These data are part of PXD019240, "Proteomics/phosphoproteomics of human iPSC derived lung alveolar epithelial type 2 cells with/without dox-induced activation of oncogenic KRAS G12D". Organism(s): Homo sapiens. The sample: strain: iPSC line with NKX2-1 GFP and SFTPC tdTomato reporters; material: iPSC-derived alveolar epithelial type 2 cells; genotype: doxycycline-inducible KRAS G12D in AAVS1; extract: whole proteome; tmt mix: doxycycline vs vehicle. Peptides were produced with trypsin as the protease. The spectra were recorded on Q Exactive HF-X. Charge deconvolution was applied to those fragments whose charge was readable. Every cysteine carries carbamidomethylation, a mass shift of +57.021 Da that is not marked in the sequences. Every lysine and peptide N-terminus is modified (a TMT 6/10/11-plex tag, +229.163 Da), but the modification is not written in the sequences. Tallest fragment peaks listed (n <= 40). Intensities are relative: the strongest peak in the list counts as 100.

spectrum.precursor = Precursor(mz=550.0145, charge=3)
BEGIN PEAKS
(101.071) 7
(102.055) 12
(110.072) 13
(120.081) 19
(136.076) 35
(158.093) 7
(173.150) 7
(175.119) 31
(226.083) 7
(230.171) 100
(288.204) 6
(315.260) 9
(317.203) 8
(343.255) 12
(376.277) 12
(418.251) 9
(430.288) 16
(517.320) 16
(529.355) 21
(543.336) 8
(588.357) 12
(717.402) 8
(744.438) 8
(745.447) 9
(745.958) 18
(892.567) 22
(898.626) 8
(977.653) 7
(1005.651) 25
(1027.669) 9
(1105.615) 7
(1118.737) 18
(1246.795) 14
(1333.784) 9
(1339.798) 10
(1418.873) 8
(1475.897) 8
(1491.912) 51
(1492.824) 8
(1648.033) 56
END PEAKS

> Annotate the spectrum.
y1 +R at 175.12, b1 +S at 317.20, b4 +AFK at 892.57, b5 +L at 1005.65, b6 +I at 1118.74, b7 +Q at 1246.80, y1-NH3 at 158.09, a5 at 977.65, prec at 1648.03, imm. Q at 101.07, imm. F at 120.08, whole tag at 230.17

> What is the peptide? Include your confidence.
SAFKLIQLNR
P(correct): 99%